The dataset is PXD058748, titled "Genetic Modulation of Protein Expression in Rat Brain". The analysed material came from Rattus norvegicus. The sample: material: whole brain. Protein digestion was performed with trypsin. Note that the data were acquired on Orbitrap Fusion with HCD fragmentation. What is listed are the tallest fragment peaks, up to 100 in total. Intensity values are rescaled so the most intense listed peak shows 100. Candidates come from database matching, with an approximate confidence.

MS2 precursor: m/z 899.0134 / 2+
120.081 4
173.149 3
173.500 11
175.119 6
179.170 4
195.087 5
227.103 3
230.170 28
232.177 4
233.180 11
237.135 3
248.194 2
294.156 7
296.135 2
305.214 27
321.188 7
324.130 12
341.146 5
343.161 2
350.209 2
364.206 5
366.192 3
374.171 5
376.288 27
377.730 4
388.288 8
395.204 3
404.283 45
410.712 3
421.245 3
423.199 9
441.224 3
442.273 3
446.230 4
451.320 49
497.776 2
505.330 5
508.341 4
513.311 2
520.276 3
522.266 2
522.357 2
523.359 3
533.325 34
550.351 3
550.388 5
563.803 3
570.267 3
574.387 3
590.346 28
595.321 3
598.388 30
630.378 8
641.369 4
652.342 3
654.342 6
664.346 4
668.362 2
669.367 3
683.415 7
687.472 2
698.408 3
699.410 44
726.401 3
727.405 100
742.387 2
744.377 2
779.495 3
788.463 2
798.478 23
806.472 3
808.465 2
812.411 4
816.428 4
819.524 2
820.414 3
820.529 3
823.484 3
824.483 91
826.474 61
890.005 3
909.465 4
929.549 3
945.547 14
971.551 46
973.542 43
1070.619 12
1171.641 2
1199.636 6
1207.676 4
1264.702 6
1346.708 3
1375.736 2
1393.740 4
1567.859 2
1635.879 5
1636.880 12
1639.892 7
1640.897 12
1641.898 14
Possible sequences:
1. (tmtpro)-VEGHVFPEFK(tmtpro), probability 0.99
Molecular formula: C73[13C]14H131N15[15N]4O21
Explained intensity: 72%
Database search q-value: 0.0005
Protein's organism: Rattus norvegicus
Stretches of unproven order: P7-E8
Matched peaks:
120.081  imm. F
195.087  internal-GH
227.103  internal-PE
237.135  internal-HV
294.156  internal-GHV
305.214  whole tag
324.130  internal-EGH
374.171  internal-FPE
376.288  a1
404.283  b1
423.199  internal-EGHV
441.224  internal-GHVF
451.320  y1
505.330  a2
533.325  b2
590.346  b3
598.388  y2
699.410  a4
727.405  b4
798.478  a5
806.472  y4-H2O
808.465  b5-H2O
824.483  y4
826.474  b5
890.005  precursor-H2O²⁺
945.547  a6
971.551  y5
973.542  b6
1070.619  y6
1171.641  a8
1199.636  b8
1207.676  y7
1264.702  y8
1346.708  b9
1375.736  y9-H2O
1393.740  y9